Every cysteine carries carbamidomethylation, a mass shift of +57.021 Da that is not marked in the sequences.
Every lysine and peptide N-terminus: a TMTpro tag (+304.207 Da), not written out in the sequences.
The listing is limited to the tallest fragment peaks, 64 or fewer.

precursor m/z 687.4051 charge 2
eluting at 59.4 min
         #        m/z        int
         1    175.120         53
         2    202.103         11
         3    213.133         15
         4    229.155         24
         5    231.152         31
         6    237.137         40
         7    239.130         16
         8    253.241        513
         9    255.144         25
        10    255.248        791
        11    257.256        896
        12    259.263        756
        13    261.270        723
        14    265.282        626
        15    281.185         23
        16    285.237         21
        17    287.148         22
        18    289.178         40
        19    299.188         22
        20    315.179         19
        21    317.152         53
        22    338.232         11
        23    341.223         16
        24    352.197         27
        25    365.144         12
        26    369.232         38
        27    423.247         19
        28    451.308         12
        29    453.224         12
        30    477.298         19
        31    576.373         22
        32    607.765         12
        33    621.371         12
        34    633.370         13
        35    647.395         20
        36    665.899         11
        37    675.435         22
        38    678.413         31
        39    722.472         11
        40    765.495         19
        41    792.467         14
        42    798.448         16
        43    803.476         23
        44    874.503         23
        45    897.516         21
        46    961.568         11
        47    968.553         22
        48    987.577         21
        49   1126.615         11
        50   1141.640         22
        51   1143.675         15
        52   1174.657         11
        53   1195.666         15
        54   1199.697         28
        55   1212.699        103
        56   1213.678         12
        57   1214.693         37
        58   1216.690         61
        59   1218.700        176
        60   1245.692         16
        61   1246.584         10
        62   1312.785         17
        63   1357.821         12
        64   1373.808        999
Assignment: TAVVQTTPPR
Probability: 90%
Modified residues: only the fixed ones
Molecular formula: C54[13C]7H105N15[15N]2O18
Precursor mass error: -3.1 ppm
Explained intensity: 19%
Backbone bonds with an ion: 5 of 9
Neutral mass: 1372.796 Da
Residues the ladder does not order: Q5-P9
Marked peaks: 175.120 y(1)+, 255.144 y(2)-NH3+, 352.197 y(3)-NH3+, 477.298 b(2)+, 576.373 b(3)+, 675.435 b(4)+, 798.448 y(7)+, 897.516 y(8)+, 968.553 y(9)+, 987.577 b(7)-H2O+, 1199.697 b(9)+, 1373.808 precursor+

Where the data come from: The origin of the sample is Cricetulus griseus. Digested with trypsin. The mass spectrometer was timsTOF Pro.